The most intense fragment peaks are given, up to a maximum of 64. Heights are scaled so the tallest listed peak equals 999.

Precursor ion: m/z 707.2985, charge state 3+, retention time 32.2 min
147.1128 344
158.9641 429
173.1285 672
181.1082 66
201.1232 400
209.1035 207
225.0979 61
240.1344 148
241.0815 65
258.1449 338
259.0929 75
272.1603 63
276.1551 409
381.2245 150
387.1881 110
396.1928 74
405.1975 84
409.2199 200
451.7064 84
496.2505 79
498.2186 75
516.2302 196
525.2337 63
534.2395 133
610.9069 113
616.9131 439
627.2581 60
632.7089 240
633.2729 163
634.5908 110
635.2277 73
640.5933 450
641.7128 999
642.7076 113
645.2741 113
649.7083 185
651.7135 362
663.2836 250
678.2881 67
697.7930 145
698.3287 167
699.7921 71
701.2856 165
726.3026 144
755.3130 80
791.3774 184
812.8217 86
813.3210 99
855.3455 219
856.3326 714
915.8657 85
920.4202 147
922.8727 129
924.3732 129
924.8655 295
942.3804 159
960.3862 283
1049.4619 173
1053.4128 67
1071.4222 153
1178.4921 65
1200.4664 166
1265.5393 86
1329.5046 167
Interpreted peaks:
147.1128  y1 +K
276.1551  y2 +E
405.1975  y3 +E
534.2395  y4 +E
663.2836  y5 +E
791.3774  y6 +K
396.1928  y6 2+
920.4202  y7 +E
1049.4619  y8 +E
525.2337  y8 2+
1265.5393  y10 +SE
633.2729  y10 2+
697.7930  y11 2+ +E
755.3130  y12 2+ +D
812.8217  y13 2+ +D
856.3326  y14 2+ +S
924.8655  y15 2+ +H
616.9131  y15 3+
960.3862  y16 2+ +A
640.5933  y16 3+
678.2881  y17 3+ +L
201.1232  b2 +SL
272.1603  b3 +A
409.2199  b4 +H
496.2505  b5 +S
726.3026  b7 +DD
855.3455  b8 +E
942.3804  b9 +S
1071.4222  b10 +E
1200.4664  b11 +E
1329.5046  b12 +E
922.8727  b16 2+
258.1449  y2-H2O
387.1881  y3-H2O
516.2302  y4-H2O
645.2741  y5-H2O
451.7064  y7-H2O 2+
915.8657  y15-H2O 2+
924.3732  b9-H2O
1053.4128  b10-H2O
173.1285  a2
381.2245  a4
181.1082  internal AH-CO
209.1035  internal AH
225.0979  internal HS
241.0815  internal EE-H2O
259.0929  internal EE
813.3210  y13 2+ isotope
Possible identities:
- SLAHSDDESEEEKEEEEK | 99%
Modified residues: none
Molecular formula: C84H130N22O42
Calculated mass: 2118.8713 Da
Mass error: +1.1 ppm
Cleavages seen: 17 of 17
Precursor neutral mass: 2118.874 Da
Stretches of unproven order: none

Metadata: organism=Arabidopsis thaliana. Conditions of this sample: material: seedling nuclei; time: 10 days old; genotype: DEK3-GFP wild type; treatment: GFP immunoprecipitation; extract: anti-GFP pull-down of cross-linked nuclear extract. The proteins underwent trypsin digestion. Instrument and fragmentation method: Q Exactive, HCD.